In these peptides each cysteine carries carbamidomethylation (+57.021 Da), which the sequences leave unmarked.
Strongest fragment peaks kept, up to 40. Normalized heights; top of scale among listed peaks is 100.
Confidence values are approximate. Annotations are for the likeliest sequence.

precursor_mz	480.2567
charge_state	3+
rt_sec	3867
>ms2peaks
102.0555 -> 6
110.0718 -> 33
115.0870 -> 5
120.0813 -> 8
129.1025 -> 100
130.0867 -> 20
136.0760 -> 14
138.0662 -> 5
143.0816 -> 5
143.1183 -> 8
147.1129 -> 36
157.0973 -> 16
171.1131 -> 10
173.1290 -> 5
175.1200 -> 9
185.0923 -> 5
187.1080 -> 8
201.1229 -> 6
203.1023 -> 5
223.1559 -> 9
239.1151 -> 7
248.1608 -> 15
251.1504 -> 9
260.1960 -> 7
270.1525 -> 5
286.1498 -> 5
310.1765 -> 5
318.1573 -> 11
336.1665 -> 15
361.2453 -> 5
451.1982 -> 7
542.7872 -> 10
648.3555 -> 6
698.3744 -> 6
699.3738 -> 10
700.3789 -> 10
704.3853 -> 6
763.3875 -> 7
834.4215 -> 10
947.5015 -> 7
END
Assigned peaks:
ion	m/z
imm(E)	102.0555
imm(H)	110.0718
a2	129.1025
y1-NH3	130.0867
y1	147.1129
b2	157.0973
HL-CO internal	223.1559
TH internal	239.1151
y2	248.1608
HL internal	251.1504
PTH-H2O internal	318.1573
PTH internal	336.1665
y3	361.2453
y10(2+)	542.7872
y6	648.3555
y7	763.3875
y8	834.4215
y9	947.5015
Best hit: GVPTHLADGTEITK
Confidence: very strong, 99%
Modifications: none
Elemental formula: C62H103N17O22
Matched intensity: 68%
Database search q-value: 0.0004
Protein match: Cysteine--tRNA ligase, cytoplasmic (cars-1, O76618)
Taxon: Caenorhabditis elegans
Neutral mass: 1437.748 Da

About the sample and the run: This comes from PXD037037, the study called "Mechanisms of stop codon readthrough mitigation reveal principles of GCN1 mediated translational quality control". The study's record names Caenorhabditis elegans and Homo sapiens. Peptides were produced with trypsin as the protease. Spectra were acquired by HCD fragmentation; the instrument was Q Exactive HF.